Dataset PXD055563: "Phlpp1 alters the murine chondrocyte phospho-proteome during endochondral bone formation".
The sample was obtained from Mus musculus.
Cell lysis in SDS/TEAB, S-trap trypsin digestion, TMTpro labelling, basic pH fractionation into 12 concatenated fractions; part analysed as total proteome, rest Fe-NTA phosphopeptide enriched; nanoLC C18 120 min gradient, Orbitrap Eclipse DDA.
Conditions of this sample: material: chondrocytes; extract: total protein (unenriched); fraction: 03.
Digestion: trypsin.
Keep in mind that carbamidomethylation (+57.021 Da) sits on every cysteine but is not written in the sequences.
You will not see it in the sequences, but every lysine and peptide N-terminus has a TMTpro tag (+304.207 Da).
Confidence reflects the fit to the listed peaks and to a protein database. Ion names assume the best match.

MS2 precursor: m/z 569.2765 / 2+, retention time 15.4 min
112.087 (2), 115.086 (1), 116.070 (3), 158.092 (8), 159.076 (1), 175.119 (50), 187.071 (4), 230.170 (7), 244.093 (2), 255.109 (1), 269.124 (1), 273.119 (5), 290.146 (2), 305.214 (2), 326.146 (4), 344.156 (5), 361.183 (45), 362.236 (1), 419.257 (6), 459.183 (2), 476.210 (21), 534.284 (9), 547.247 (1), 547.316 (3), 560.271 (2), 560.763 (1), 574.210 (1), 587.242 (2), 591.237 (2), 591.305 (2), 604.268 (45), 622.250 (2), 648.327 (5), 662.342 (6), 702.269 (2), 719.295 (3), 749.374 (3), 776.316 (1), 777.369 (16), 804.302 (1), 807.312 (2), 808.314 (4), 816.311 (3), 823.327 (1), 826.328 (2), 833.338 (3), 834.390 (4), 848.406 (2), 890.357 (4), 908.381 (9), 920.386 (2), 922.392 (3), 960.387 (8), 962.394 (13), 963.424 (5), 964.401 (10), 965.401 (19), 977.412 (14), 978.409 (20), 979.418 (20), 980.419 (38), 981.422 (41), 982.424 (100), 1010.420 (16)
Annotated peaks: [(175.119, "y1"), (290.146, "y2"), (361.183, "y3"), (476.210, "y4"), (591.237, "y5"), (719.295, "y6"), (419.257, "b1"), (547.316, "b2"), (662.342, "b3"), (777.369, "b4"), (848.406, "b5"), (158.092, "y1-NH3"), (273.119, "y2-NH3"), (344.156, "y3-NH3"), (459.183, "y4-NH3"), (574.210, "y5-NH3"), (702.269, "y6-NH3"), (749.374, "a4"), (560.271, "parent-H2O++"), (560.763, "parent-NH3++"), (112.087, "imm. R-NH3"), (305.214, "intact tag")]
Peptide candidates:
1) NQDDADR - 75%
2) GGDGGEGER - 15%
Measured neutral mass: 1136.538 Da